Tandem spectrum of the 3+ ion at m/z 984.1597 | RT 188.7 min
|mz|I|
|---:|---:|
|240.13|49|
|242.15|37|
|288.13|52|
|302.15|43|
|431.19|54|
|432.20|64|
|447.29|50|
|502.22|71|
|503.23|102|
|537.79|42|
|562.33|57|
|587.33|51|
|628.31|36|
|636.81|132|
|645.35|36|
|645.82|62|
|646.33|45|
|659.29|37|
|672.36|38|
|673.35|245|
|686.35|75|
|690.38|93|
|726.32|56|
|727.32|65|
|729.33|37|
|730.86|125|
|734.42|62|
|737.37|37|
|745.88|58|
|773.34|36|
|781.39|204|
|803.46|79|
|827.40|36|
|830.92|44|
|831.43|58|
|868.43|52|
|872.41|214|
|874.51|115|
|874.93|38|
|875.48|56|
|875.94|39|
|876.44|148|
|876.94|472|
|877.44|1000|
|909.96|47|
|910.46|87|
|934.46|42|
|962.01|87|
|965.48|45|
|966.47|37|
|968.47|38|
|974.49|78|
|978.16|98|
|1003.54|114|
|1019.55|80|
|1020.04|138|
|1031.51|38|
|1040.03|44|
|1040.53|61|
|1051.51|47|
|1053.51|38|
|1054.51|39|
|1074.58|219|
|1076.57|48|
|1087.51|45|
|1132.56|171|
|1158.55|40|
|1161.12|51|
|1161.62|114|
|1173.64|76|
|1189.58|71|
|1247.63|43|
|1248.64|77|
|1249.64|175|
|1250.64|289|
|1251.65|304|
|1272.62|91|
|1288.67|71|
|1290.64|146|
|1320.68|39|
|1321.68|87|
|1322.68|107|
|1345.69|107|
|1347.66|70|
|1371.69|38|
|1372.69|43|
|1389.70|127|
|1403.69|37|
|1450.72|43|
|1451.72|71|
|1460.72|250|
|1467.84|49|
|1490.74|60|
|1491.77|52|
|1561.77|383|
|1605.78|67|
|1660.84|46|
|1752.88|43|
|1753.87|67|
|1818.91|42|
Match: KQTGEDNVLFGTVTN[+0.9840]GDVAEAIQDATKK [very strong]
Modified residues: deamidation on N15
Formula: C125H204N34O48
Mass error: +0.2 ppm
Share of listed intensity explained: 48%
Neutral mass: 2949.457 Da
Interpreted peaks: 240.13 b2-NH3 | 242.15 int IQ | 447.29 y4 | 537.79 y10^2 | 562.33 y5 | 587.33 y11^2 | 636.81 b12-H2O^2 | 645.82 b12^2 | 659.29 b6 | 673.35 y13^2 | 686.35 b13-H2O^2 | 690.38 y6 | 730.86 y14^2 | 737.37 b14-NH3^2 | 745.88 b14^2 | 773.34 b7 | 781.39 y15^2 | 803.46 y7 | 830.92 y16^2 | 872.41 b8 | 874.51 y8 | 909.96 y18^2 | 910.46 y18^2 isotope | 965.48 b19-H2O^2 | 968.47 b9-NH3 | 974.49 y19-H2O^2 | 978.16 precursor-H2O^3 | 1003.54 y9 | 1031.51 y20-NH3^2 | 1040.03 y20^2 | 1040.53 y20^2 isotope | 1074.58 y10 | 1132.56 b10 | 1173.64 y11 | 1189.58 b11 | 1272.62 b12-H2O | 1288.67 y12 | 1290.64 b12 | 1345.69 y13 | 1347.66 y26^2 | 1371.69 b13-H2O | 1372.69 b13-NH3 | 1389.70 b13 | 1460.72 y14 | 1490.74 b14 | 1561.77 y15 | 1605.78 b15 | 1660.84 y16 | 1818.91 y18

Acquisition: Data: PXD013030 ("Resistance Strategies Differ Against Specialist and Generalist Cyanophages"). Sample conditions: organism: Synechococcus; treatment: uninfected. For digestion, trypsin was used. Instrument: Q Exactive; fragmentation: HCD.